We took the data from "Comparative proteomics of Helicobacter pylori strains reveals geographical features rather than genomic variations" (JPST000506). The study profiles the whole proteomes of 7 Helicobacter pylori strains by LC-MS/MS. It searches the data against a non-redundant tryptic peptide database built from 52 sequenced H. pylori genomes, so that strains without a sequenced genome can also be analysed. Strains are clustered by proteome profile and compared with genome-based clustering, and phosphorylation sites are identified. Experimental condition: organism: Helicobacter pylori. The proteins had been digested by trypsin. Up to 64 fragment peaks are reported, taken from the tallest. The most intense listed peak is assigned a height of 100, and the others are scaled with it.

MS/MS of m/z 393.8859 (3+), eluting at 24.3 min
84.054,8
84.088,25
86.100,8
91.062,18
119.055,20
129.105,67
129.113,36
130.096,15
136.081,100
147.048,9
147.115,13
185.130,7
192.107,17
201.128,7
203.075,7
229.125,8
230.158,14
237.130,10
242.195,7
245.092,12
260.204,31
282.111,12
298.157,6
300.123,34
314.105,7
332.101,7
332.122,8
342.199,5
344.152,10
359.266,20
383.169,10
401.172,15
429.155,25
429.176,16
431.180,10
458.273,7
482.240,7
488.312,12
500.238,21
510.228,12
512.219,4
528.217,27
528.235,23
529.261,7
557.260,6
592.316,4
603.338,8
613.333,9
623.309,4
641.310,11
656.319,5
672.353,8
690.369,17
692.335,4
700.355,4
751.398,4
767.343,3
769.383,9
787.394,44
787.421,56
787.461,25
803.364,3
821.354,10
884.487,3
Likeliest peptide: YTKPSDEVLK, probability 99%
Chemical formula: C53H86N12O18
Mass error: +14.9 ppm
Share of listed intensity explained: 15%
Backbone bonds with an ion: 6 of 9
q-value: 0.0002
Protein's organism: Helicobacter pylori
Order taken from the database: Y1-K3, V8-L9
Fragment assignments: y1 at 147.115, y3 at 359.266, y4 at 488.312, y5 at 603.338, y6-H2O at 672.353, y6 at 690.369, b6 at 692.335, y7 at 787.421, b7-H2O at 803.364, b7 at 821.354